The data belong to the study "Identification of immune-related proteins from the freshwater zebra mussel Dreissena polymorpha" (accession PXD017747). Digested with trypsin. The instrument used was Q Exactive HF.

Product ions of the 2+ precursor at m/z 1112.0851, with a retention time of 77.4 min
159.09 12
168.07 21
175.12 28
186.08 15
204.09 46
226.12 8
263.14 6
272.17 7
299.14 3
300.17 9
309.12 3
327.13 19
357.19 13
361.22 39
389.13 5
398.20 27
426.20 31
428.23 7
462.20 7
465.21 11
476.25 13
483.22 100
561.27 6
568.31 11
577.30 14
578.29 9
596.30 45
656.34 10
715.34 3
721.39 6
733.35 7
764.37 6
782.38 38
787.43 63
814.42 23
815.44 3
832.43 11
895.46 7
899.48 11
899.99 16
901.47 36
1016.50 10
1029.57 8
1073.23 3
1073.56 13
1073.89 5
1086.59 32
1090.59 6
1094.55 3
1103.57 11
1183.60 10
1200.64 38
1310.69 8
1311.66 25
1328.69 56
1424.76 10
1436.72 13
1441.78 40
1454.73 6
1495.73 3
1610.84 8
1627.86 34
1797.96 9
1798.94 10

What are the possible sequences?
(pyro)-QGTGVGLWIQNGKNPLTDSVR
How sure: 99%

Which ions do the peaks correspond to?
483.22 is b6, 787.43 is y7, 1328.69 is y12, 596.30 is b7, 1441.78 is y13, 361.22 is y3, 782.38 is b8, 1200.64 is y11, 901.47 is y8, 1627.86 is y14, 1086.59 is y10, 426.20 is b5, 175.12 is y1, 398.20 is a5, 1311.66 is y12-NH3, 327.13 is b4, 577.30 is y5, 476.25 is y4, 1436.72 is b14, 357.19 is internal-GLW, 159.09 is W immonium, 1103.57 is prec-NH3^2, 899.48 is y16^2, 568.31 is a7, 465.21 is b6-H2O, 1016.50 is b20-NH3^2, 1424.76 is y13-NH3, 1183.60 is y11-NH3, 1797.96 is y16, 578.29 is b7-H2O, 300.17 is internal-LW, 1029.57 is y9, 1610.84 is y14-NH3, 1310.69 is y12-H2O, 895.46 is b9, 272.17 is internal-LW-CO, 428.23 is internal-WIQ, 721.39 is y13^2, 764.37 is b8-H2O, 309.12 is b4-H2O, 299.14 is a4

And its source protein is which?
Uncharacterized protein (DPMN_165469, A0A9D4EVD6), residues 162 to 182.

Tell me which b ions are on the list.
b4, b5, b6, b7, b8, b9 and b14.

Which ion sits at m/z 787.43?
m/z 787.43 is labelled y7, which refers to the last 7 residues (PLTDSVR), charge 1+.

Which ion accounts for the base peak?
Ion b6 is the peak at m/z 483.22: the first 6 residues (QGTGVG), charge 1+.